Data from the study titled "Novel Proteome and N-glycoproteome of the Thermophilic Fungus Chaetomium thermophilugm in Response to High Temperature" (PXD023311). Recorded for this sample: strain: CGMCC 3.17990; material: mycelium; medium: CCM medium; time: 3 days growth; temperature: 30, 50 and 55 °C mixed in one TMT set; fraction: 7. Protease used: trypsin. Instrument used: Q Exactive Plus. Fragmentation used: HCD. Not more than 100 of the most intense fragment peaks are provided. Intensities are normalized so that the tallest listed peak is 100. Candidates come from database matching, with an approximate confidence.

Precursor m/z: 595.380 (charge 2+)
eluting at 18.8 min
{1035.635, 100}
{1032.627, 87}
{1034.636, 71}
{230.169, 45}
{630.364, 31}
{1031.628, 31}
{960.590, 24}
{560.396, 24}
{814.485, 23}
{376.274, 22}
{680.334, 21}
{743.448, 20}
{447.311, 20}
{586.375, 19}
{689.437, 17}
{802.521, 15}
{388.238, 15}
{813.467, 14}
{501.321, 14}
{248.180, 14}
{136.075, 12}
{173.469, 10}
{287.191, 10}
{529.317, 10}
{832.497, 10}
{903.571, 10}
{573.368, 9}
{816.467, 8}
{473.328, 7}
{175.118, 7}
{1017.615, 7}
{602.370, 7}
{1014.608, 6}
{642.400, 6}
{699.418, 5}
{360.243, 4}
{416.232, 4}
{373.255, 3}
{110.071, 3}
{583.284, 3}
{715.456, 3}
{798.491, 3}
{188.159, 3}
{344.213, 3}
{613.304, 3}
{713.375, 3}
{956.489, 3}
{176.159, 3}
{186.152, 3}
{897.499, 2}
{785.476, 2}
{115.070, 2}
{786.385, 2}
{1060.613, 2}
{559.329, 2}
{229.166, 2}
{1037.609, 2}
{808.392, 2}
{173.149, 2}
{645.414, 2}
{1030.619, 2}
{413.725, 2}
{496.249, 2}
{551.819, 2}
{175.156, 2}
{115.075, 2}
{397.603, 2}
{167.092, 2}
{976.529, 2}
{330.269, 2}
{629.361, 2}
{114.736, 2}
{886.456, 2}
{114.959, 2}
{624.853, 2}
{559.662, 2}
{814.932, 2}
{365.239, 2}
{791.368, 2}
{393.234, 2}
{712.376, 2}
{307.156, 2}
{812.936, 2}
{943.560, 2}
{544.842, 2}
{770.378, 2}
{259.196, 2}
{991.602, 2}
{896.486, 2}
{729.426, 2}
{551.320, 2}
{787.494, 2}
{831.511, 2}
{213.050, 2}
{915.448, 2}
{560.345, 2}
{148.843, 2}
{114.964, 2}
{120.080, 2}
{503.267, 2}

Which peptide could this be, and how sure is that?
[TMT6plex]-GTLELAK[TMT6plex]
Confidence: very high
Alternative assignments: none close

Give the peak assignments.
| m/z | ion |
|---|---|
| 230.169 | intact tag |
| 259.196 | a1 |
| 287.191 | b1 |
| 360.243 | a2 |
| 376.274 | y1 |
| 388.238 | b2 |
| 447.311 | y2 |
| 473.328 | a3 |
| 501.321 | b3 |
| 560.396 | y3 |
| 586.375 | prec-H2O++ |
| 602.370 | a4 |
| 630.364 | b4 |
| 689.437 | y4 |
| 715.456 | a5 |
| 743.448 | b5 |
| 802.521 | y5 |
| 814.485 | b6 |
| 903.571 | y6 |

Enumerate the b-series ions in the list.
b1, b2, b3, b4, b5 and b6.

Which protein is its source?
Guanine nucleotide-exchange factor SEC12 (CTHT_0024240, G0S5B7, Chaetomium thermophilum), residues 205 to 211.